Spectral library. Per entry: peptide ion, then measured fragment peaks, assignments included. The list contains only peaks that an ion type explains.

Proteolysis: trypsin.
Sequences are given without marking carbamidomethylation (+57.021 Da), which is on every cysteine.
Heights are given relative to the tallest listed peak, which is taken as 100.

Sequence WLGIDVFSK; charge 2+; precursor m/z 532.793
(84.081 14.4%) <immonium K-NH3>
(86.097 100.0%) <immonium L/I>
(120.081 23.7%) <immonium F>
(129.103 16.4%) <y1-H2O>
(130.086 7.6%) <y1-NH3>
(143.118 10.3%) <internal LG-CO>
(147.113 11.9%) <y1>
(159.092 82.1%) <immonium W>
(171.113 3.9%) <internal LG>
(216.135 2.1%) <y2-H2O>
(234.145 24.8%) <y2>
(272.176 76.8%) <a2>
(286.139 25.2%) <internal GID>
(300.170 9.2%) <b2>
(381.213 37.6%) <y3>
(385.209 13.3%) <internal GIDV>
(480.280 15.5%) <y4>
(595.309 12.3%) <y5>
(708.391 9.3%) <y6>
(765.415 43.5%) <y7>
(878.495 9.9%) <y8>
Match confidence: 99%

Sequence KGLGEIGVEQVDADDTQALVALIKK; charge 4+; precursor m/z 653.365
(187.071 18.2%) <internal GE>
(275.208 45.5%) <y2>
(284.196 10.8%) <internal ALV>
(302.099 9.7%) <internal DAD>
(388.292 16.2%) <y3>
(485.274 18.3%) <b5>
(572.411 39.7%) <y5>
(598.359 18.5%) <b6>
(655.376 100.0%) <b7>
(671.484 20.5%) <y6>
(726.454 15.1%) <a8>
(754.447 98.0%) <b8>
(784.563 18.0%) <y7>
(855.464 13.5%) <y16-H2O²⁺>
(855.605 36.5%) <y8>
(883.486 59.3%) <b9>
(1011.545 47.3%) <b10>
Match confidence: 99%

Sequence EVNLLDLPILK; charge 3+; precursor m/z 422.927
(88.039 21.1%) <immonium D>
(129.102 58.4%) <y1-H2O>
(130.087 12.5%) <y1-NH3>
(147.113 39.9%) <y1>
(183.149 69.1%) <internal LP-CO>
(200.139 40.9%) <internal NL-CO>
(201.123 25.4%) <a2>
(211.108 24.6%) <b2-H2O>
(211.143 72.2%) <internal LP>
(228.133 18.3%) <internal NL>
(229.118 25.9%) <b2>
(260.197 70.4%) <y2>
(324.229 17.1%) <internal LPI>
(325.150 100.0%) <b3-H2O>
(343.162 83.5%) <b3>
(428.252 11.1%) <a4>
(456.246 18.2%) <b4>
(470.335 97.8%) <y4>
Match confidence: 99%